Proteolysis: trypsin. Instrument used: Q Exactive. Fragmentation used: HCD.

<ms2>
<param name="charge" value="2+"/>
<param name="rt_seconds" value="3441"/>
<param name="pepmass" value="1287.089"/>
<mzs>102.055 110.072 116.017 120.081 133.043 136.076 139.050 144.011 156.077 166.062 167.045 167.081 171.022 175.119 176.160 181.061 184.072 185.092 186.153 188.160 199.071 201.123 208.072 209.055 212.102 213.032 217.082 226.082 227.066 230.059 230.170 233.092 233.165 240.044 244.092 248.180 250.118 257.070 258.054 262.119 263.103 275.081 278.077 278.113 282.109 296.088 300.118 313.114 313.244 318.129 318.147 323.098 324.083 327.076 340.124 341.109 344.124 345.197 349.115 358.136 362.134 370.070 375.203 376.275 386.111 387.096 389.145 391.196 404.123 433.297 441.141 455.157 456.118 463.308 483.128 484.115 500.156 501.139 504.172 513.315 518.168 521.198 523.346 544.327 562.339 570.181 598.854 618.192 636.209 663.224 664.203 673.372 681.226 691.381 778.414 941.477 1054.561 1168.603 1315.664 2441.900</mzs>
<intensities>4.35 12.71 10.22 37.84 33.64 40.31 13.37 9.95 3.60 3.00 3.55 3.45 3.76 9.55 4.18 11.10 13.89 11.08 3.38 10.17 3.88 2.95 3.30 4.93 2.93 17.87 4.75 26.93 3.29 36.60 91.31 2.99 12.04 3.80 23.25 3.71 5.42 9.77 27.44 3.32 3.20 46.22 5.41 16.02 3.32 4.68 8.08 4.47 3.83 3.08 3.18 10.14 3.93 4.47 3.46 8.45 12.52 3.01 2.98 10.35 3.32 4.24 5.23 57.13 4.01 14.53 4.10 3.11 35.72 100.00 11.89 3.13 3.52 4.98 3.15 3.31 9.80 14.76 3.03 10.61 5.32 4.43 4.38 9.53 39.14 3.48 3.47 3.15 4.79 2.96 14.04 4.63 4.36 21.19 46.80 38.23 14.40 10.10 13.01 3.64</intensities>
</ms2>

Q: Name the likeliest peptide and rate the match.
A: C[Carbamidomethyl]NENYTTDFIFNLYSEEGK[TMT6plex]
Probability: 0.99

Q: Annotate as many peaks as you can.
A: Imm-E at 102.055, Imm-F at 120.081, a1 at 133.043, Imm-Y at 136.076, TD-18 internal at 199.071, TD internal at 217.082, NE-18 internal at 226.082, whole tag at 230.170, NE internal at 244.092, NY-28 internal at 250.118, b2-18 at 257.070, b2-17 at 258.054, FN internal at 262.119, DF internal at 263.103, b2 at 275.081, NY internal at 278.113, TTD-18 internal at 300.118, TTD internal at 318.129, NEN-18 internal at 340.124, NEN internal at 358.136, IFN internal at 375.203, y1 at 376.275, b3-18 at 386.111, b3-17 at 387.096, NLY internal at 391.196, b3 at 404.123, y2 at 433.297, b4-18 at 500.156, b4-17 at 501.139, b4 at 518.168, NENY internal at 521.198, y3-18 at 544.327, y3 at 562.339, b5-18 at 663.224, b5-17 at 664.203, y4-18 at 673.372, b5 at 681.226, y4 at 691.381, y5 at 778.414, y6 at 941.477, y7 at 1054.561, y8 at 1168.603, y9 at 1315.664